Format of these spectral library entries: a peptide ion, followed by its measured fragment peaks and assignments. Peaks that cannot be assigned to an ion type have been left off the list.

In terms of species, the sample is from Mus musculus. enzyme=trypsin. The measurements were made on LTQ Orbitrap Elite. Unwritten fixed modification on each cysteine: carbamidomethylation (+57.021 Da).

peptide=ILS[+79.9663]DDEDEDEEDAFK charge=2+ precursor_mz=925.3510
120.0809|0.151 immonium F
129.1025|0.292 y(1)-H2O
130.0866|0.194 y(1)-NH3
147.1130|0.496 y(1)
199.1808|0.527 a(2)
227.1756|0.433 b(2)
245.0769|0.397 internal-DE
294.1812|0.476 y(2)
360.1046|0.199 internal-DDE
365.2180|0.431 y(3)
480.2467|0.367 y(4)
609.2885|0.419 y(5)
738.3297|0.296 y(6)
819.8177|0.323 y(14)-H3PO4²⁺
853.3589|0.419 y(7)
876.3617|1.000 parent-H3PO4²⁺
964.3939|0.187 y(8)-H2O
982.4005|0.608 y(8)
1097.4259|0.600 y(9)
1226.4709|0.446 y(10)
1341.5010|0.391 y(11)
1525.5468|0.520 y(13)-H3PO4
1623.5226|0.245 y(13)
How sure: 99%

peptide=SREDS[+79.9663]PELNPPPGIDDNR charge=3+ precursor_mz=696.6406
175.1191|0.360 y(1)
245.0774|0.117 internal-ED
272.1361|0.078 y(2)-NH3
289.1624|0.250 y(2)
404.1898|0.129 y(3)
442.2173|0.444 y(8)²⁺
488.2118|0.142 b(4)
490.7437|1.000 y(9)²⁺
557.2311|0.365 b(5)-H3PO4
689.3241|0.074 y(6)
783.3291|0.155 b(7)-H3PO4
786.3738|0.638 y(7)
881.3051|0.290 b(7)
883.4269|0.671 y(8)
896.4135|0.084 b(8)-H3PO4
980.4812|0.408 y(9)
1010.4551|0.363 b(9)-H3PO4
1108.4327|0.544 b(9)
How sure: 98%

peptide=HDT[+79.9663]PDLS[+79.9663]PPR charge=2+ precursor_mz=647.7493
110.0716|0.267 immonium H
175.1192|0.091 y(1)
225.0982|0.023 a(2)
235.0827|0.042 b(2)-H2O
253.0933|0.447 b(2)
272.1715|0.025 y(2)
336.1303|0.239 b(3)-H3PO4
351.2140|0.035 y(3)-H2O
369.2247|0.527 y(3)
416.0964|0.020 b(3)-H2O
434.1073|0.250 b(3)
438.2460|0.052 y(4)-H3PO4
536.2217|0.019 y(4)
548.2104|0.039 b(5)-H3PO4
551.3303|0.226 y(5)-H3PO4
598.7587|1.000 parent-H3PO4²⁺
666.3578|0.033 y(6)-H3PO4
759.2718|0.025 b(6)
763.4103|0.504 y(7)-H3PO4
828.2919|0.172 b(7)-H3PO4
861.3868|0.171 y(7)
944.4223|0.073 y(8)-H3PO4
1059.4500|0.038 y(9)-H3PO4
How sure: 99%